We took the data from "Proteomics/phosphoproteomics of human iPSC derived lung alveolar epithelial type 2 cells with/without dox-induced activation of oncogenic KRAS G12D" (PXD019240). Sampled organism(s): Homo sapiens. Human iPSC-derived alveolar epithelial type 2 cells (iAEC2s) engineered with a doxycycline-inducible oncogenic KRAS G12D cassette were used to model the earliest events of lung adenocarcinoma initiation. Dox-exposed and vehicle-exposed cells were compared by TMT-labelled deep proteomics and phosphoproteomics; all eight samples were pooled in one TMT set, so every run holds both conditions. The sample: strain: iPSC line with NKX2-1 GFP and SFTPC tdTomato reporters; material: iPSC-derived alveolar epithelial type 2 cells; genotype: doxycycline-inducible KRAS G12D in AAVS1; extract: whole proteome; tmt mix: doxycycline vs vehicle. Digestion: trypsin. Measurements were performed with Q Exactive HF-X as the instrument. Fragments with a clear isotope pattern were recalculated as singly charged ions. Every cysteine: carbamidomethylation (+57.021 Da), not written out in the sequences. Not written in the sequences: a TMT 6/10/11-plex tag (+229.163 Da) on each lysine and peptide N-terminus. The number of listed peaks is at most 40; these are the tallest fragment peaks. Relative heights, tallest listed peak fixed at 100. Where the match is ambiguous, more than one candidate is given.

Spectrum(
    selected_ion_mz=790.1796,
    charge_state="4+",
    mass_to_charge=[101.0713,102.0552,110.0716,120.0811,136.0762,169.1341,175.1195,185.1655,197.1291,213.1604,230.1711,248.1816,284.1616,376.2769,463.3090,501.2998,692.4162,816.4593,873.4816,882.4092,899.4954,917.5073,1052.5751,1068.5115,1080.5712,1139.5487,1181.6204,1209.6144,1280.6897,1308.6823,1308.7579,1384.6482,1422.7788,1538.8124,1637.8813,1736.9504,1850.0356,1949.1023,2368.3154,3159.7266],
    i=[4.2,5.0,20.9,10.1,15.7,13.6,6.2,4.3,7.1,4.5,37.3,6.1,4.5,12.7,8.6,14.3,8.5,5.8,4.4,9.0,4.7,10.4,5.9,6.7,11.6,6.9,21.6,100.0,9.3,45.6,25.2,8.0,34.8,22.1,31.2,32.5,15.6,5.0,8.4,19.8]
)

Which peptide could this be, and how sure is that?
#1 RDPAFTYEVIVVDDGSKDQTSK - 99%

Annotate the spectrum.
| m/z | ion |
|---|---|
| 101.0713 | immonium Q |
| 102.0552 | immonium E |
| 120.0811 | immonium F |
| 136.0762 | immonium Y |
| 185.1655 | internal VI-CO |
| 213.1604 | internal VI |
| 230.1711 | intact tag |
| 376.2769 | y1 |
| 463.3090 | y2 |
| 501.2998 | b2 |
| 692.4162 | y4 |
| 816.4593 | b5 |
| 899.4954 | b6-H2O |
| 917.5073 | b6 |
| 1052.5751 | a7 |
| 1080.5712 | b7 |
| 1181.6204 | a8 |
| 1209.6144 | b8 |
| 1280.6897 | y19^2 |
| 1308.6823 | b9 |
| 1308.7579 | y8 |
| 1538.8124 | y10 |
| 1637.8813 | y11 |
| 1736.9504 | y12 |
| 1850.0356 | y13 |
| 1949.1023 | y14 |

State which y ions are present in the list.
y1, y2, y4, y8, y10, y11, y12, y13, y14 and y19.

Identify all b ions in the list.
b2, b5, b6, b7, b8 and b9.